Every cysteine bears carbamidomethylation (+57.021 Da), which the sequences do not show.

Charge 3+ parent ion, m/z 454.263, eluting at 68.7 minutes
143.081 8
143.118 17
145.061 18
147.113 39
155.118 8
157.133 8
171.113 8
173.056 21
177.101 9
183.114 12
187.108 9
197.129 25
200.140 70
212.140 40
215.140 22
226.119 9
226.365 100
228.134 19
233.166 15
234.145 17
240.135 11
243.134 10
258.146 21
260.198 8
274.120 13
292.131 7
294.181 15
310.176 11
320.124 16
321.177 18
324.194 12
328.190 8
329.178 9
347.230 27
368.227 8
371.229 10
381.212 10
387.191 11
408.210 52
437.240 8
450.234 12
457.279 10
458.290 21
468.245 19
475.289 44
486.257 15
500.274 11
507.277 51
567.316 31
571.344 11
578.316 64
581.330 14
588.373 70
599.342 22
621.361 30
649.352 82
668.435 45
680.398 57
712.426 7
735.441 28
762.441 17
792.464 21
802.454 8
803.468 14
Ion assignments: y1 +K 147.113; y2 +S 234.145; y3 +S 321.177; y4 +S 408.210; y5 +V 507.277; y6 +A 578.316; y7 +A 649.352; y8 +L 762.441; b2 +EI 243.134; b5 +VSG 486.257; b6 +L 599.342; b7 +L 712.426; b3-H2O 324.194; b5-H2O 468.245; b6-H2O 581.330; a2 215.140; a6 571.344; internal SGL-H2O 240.135; internal SGL 258.146; internal SGLL 371.229
ID: EIVSGLLAAVSSSK, firm, 99%
Elemental formula: C59H105N15O21
Monoisotopic mass: 1359.7609 Da
Explained intensity: 35%
Source protein: Protein ITPRID2 (ITPRID2, P28290)
Position in protein: 1237-1250
Order not fixed by the main ion series: E1-I2, V3-G5
Probably mixed in: NGFIQSLK [z=2] - y2 260.198; y3 347.230; y4 475.289; y5 588.373; y6 735.441; y7 792.464

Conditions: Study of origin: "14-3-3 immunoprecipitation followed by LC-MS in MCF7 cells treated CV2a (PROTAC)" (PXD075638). Source species: Homo sapiens. Sample conditions: strain: MCF7; material: cells; extract: pan-14-3-3 immunoprecipitation. The sample was digested using trypsin. Fragmentation: HCD; instrument: Orbitrap Exploris 480.